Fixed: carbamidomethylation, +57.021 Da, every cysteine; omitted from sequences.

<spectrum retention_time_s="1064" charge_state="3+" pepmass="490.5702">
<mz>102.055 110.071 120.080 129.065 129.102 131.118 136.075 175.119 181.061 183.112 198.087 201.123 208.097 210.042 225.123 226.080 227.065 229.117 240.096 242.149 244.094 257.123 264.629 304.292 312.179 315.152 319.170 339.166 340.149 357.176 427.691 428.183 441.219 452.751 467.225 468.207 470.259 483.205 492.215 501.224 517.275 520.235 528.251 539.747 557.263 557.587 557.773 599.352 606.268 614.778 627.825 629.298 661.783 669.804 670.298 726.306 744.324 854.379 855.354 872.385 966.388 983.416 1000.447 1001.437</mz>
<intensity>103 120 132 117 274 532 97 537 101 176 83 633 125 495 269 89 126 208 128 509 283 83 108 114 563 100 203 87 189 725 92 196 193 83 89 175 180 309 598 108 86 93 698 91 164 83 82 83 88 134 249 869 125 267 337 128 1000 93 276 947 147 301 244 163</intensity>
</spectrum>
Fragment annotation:
102.055: Imm-E
110.071: Imm-H
175.119: y1
201.123: internal DL-CO
225.123: b2-NH3
229.117: internal DL
242.149: b2
244.094: internal QD
257.123: internal QQ
264.629: y4++
312.179: y2
315.152: y5++
339.166: b3-H2O
340.149: b3-NH3
357.176: b3
427.691: y7-H2O++
428.183: y7-NH3++
441.219: y3
470.259: b4
492.215: y8-NH3++
528.251: y4
557.263: y9++
606.268: y10-NH3++
614.778: y10++
629.298: y5
669.804: y11-H2O++
670.298: y11-NH3++
744.324: y6
854.379: y7-H2O
855.354: y7-NH3
872.385: y7
983.416: y8-NH3
1000.447: y8
Top hit: IQDLQQDTSEHR - high, 99%
Molecular formula: C59H96N20O24
Monoisotopic mass: 1468.6906 Da
Error: -1.3 ppm
Backbone bonds with an ion: 10 of 11
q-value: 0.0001
Residues whose order the peaks leave open: I1-Q2

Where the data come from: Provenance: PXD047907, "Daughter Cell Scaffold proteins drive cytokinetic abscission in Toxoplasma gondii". The material is from Toxoplasma gondii GT1. Tachyzoite lysates immunoprecipitated with anti-HA (Protein A beads); inputs urea/trypsin digested, IPs digested with iST kit (Trypsin/LysC); nanoLC C18 90 min gradient on Q Exactive HF, DDA top20 HCD. Experimental condition: material: tachyzoites. The proteins underwent trypsin digestion.